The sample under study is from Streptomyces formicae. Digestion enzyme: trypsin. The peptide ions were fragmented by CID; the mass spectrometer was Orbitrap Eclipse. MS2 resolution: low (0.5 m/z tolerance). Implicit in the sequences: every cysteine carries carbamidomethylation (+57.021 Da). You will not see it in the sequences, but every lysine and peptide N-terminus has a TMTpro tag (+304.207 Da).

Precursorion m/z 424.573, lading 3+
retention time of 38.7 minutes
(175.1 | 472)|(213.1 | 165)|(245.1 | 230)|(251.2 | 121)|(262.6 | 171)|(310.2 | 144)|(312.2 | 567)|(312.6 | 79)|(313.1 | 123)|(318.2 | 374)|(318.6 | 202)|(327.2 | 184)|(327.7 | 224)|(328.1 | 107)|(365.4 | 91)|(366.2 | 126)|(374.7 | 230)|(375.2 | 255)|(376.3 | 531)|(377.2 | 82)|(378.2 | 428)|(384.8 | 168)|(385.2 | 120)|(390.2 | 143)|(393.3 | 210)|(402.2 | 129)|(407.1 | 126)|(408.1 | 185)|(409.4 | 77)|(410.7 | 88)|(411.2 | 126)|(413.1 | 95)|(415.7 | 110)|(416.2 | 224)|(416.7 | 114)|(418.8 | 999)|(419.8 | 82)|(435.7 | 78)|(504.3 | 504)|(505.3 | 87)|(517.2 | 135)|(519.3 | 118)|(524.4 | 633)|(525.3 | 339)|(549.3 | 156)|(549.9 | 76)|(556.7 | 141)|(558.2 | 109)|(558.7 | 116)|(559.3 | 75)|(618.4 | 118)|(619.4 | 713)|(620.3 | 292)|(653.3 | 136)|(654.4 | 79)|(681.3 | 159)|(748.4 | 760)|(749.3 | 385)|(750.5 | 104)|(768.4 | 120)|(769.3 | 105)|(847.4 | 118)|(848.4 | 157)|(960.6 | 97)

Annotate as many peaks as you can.
y1 +R 175.1, y2 +H 312.2, y4 +VL 524.4, y4²⁺ 262.6, y5 +E 653.3, y5²⁺ 327.7, y6 +D 768.4, y6²⁺ 384.8, b1 +A 376.3, b2 +Q 504.3, b3 +D 619.4, b4 +E 748.4, b4²⁺ 374.7, b5 +V 847.4, b6 +L 960.6, b7²⁺ +H 549.3, prec-H2O³⁺ 418.8, b1 isotope 377.2, b2 isotope 505.3, b3 isotope 620.3, b4 isotope 749.3

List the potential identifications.
AQDEVLHR
Chance of being right: 99%

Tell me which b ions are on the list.
b1, b2, b3, b4, b5, b6 and b7.

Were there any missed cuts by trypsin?
None.

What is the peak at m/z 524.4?
The signal at m/z 524.4 corresponds to y4, namely the last 4 residues (VLHR), charge 1+.

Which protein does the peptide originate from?
non-specific serine/threonine protein kinase (KY5_4864, A0A291QE35), residues 61 to 68.